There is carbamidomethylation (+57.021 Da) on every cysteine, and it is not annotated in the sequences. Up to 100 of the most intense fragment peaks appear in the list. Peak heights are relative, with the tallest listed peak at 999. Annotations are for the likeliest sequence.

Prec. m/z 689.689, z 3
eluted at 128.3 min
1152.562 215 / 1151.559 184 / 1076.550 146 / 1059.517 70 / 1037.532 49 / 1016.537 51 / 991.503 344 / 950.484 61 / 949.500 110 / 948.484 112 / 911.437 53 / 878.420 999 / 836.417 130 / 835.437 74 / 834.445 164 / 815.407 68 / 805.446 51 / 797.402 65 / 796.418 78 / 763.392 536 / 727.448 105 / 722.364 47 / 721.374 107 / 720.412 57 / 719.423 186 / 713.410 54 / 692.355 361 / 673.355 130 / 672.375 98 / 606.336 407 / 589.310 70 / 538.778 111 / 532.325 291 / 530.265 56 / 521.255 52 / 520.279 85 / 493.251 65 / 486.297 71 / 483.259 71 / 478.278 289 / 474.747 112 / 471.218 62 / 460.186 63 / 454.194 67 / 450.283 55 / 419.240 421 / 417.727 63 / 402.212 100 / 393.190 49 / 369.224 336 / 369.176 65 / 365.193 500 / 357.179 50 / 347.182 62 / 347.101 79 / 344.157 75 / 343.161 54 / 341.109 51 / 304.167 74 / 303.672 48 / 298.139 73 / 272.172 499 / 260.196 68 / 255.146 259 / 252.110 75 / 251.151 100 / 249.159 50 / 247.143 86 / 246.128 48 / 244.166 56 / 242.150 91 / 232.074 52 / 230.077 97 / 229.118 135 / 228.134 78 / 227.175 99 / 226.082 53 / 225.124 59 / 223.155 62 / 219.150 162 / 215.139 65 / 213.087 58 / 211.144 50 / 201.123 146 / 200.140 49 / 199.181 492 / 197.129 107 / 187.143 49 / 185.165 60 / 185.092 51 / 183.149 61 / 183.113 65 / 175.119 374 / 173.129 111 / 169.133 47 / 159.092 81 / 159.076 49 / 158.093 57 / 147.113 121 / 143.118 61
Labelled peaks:
ion	m/z
y1	175.119
y2	272.172
y3	419.240
y4	532.325
y5	692.355
y6	763.392
y7	878.420
y8	991.503
b2	228.134
b3	365.193
b4	478.278
b5	606.336
b5++	303.672
b6	719.423
b7	834.445
b7++	417.727
b8	948.484
b8++	474.747
b9	1076.550
b9++	538.778
y1-NH3	158.093
y2-NH3	255.146
y3-NH3	402.212
b3-H2O	347.182
b5-NH3	589.310
b9-NH3	1059.517
b9-NH3++	530.265
a2	200.140
a4	450.283
internal ID-CO	201.123
internal HI-CO	223.155
internal ID	229.118
internal DN	230.077
internal AC	232.074
internal IQ	242.150
internal HI	251.151
internal NH	252.110
internal IDN	343.161
internal DAC	347.101
internal QID	357.179
internal LDAC	460.186
internal QIDN	471.218
internal NHIQ	493.251
Interpretation: INHIQIDNQLDACIFPR (0.99)
PTMs: only the fixed ones | Elemental formula: C90H143N27O27S | Matched intensity: 61% | Bond coverage: 15 of 16 | Protein: Vacuolar protein sorting-associated protein 13 (vps-13a, Q94010) | Position in protein: 2685-2701 | Species: Caenorhabditis elegans | Observed mass: 2066.045 Da

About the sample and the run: Species in the dataset: Caenorhabditis elegans and Homo sapiens. The digestion used trypsin. The mass spectrometer used was Q Exactive HF, with HCD as the fragmentation method.